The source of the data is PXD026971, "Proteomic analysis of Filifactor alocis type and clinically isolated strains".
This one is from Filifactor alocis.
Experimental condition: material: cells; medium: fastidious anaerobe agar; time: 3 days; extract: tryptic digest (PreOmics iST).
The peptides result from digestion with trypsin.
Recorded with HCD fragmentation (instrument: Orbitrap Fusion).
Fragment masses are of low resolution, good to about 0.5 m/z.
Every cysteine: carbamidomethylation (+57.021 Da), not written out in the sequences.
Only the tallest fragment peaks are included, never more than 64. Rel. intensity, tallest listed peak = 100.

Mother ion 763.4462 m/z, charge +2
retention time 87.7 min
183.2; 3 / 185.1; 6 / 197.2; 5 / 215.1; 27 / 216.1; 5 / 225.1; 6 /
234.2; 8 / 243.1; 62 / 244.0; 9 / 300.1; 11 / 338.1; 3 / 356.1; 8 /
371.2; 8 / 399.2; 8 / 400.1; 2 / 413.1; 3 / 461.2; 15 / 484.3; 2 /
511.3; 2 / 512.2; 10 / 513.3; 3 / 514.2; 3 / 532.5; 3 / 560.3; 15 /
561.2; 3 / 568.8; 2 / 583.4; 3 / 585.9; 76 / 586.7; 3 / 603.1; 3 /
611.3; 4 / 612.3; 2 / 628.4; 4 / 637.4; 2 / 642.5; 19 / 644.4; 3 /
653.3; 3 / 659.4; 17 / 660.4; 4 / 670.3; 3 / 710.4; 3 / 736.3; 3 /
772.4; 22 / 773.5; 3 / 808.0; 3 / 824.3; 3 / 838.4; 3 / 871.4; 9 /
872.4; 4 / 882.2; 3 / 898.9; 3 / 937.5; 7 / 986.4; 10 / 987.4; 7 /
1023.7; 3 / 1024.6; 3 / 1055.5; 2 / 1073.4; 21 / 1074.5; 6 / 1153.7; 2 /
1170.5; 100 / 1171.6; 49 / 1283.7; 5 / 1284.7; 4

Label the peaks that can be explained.
215.1 -> a2, 225.1 -> b2-H2O, 234.2 -> y2, 243.1 -> b2, 338.1 -> b3-H2O, 356.1 -> b3, 461.2 -> y4, 512.2 -> a5, 560.3 -> y5, 561.2 -> y5 isotope, 585.9 -> y11++, 642.5 -> y12++, 659.4 -> y6, 660.4 -> y6 isotope, 736.3 -> b7-H2O, 772.4 -> y7, 773.5 -> y7 isotope, 871.4 -> y8, 872.4 -> y8 isotope, 986.4 -> y9, 987.4 -> y9 isotope, 1055.5 -> y10-H2O, 1073.4 -> y10, 1074.5 -> y10 isotope, 1170.5 -> y11, 1171.6 -> y11 isotope, 1283.7 -> y12, 1284.7 -> y12 isotope

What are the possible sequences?
ELLPSDVIVVNISK (firm)

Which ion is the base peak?
Assignment for m/z 1170.5: y11, i.e. the last 11 residues (PSDVIVVNISK), charge 1+.

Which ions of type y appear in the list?
y2, y4, y5, y6, y7, y8, y9, y10, y11 and y12.

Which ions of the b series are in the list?
b2 and b3.

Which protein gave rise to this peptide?
Glycerol-3-phosphate dehydrogenase [NAD(P)+] (gpsA, D6GPV7), residues 93 to 106.